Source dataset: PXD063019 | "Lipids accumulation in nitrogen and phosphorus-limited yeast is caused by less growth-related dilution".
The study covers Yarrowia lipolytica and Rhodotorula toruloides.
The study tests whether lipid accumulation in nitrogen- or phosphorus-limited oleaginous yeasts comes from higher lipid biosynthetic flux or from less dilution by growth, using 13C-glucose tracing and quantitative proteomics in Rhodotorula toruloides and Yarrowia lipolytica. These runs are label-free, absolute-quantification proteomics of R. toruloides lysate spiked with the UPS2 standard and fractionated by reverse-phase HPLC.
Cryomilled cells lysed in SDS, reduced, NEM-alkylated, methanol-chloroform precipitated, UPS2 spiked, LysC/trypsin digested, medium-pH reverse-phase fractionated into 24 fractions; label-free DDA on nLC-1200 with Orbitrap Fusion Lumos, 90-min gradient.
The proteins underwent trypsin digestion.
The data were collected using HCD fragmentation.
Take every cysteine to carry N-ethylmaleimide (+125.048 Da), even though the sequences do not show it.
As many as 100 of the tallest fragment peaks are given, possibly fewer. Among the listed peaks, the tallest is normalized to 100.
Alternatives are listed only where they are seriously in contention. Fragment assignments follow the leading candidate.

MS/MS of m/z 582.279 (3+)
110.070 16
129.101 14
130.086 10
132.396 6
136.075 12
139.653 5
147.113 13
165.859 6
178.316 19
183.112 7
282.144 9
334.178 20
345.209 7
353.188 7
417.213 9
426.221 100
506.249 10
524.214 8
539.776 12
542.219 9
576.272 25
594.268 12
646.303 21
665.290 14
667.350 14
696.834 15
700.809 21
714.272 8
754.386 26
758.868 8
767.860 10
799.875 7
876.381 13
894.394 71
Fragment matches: 147.11 y(1) +K, 345.21 y(3) +PT, 667.35 y(6) +HNA, 334.18 y(6)++, 754.39 y(7) +S, 426.22 y(8)++ +P, 646.30 y(12)++, 696.83 y(13)++ +T, 767.86 y(15)++ +AA, 282.14 b(3) +[Gln->pyro-Glu]-QVA, 353.19 b(4) +A, 894.39 b(9), 665.29 b(13)++, 700.81 b(14)++ +A, 799.88 b(16)++ +PT, 129.10 y(1)-H2O, 130.09 y(1)-NH3, 417.21 y(8)-H2O++, 758.87 y(15)-H2O++, 876.38 b(9)-H2O, 183.11 a(2), 576.27 p-H2O+++, 110.07 Imm-H
Ranked matches:
1) [Gln->pyro-Glu]-QVAATHTSDPSHNAPTK (99%)
Matched intensity: 81%
Bonds covered: 10 of 16
From protein: Uncharacterized protein (FGENESH: predicted gene_3.524, A0A0K3CC66)
Species: Rhodotorula toruloides
Order not shown by the fragments: Q1-V2, H6-D9, H12-N13, P15-T16